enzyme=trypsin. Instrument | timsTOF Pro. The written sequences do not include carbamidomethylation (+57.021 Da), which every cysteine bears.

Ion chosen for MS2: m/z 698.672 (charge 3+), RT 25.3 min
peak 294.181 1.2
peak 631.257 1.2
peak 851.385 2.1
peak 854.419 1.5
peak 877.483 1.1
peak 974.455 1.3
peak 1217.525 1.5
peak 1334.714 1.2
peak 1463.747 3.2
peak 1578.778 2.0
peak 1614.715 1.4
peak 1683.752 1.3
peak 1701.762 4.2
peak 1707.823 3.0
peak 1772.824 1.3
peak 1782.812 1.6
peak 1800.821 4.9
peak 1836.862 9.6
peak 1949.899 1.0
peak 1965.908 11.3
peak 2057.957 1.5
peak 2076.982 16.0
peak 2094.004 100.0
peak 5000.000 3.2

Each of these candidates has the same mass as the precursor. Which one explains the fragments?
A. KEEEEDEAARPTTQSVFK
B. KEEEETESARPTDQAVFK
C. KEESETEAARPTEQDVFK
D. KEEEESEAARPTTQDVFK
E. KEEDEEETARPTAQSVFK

Option: E; peptide: KEEDEEETARPTAQSVFK. The b and y ions that match come to 12 for A, 10 for B, 9 for C, 10 for D and 15 for E.

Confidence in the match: 99%
Marked peaks: p at 2094.004, y17 at 1965.908, y16 at 1836.862, b16 at 1800.821, b15 at 1701.762, y13 at 1463.747, y15 at 1707.823, b15++ at 851.385, b16-H2O at 1782.812, y15++ at 854.419, b10 at 1217.525, b14 at 1614.715, a16 at 1772.824, b15-H2O at 1683.752, b17++ at 974.455, y2 at 294.181, b5 at 631.257, y12 at 1334.714, y8 at 877.483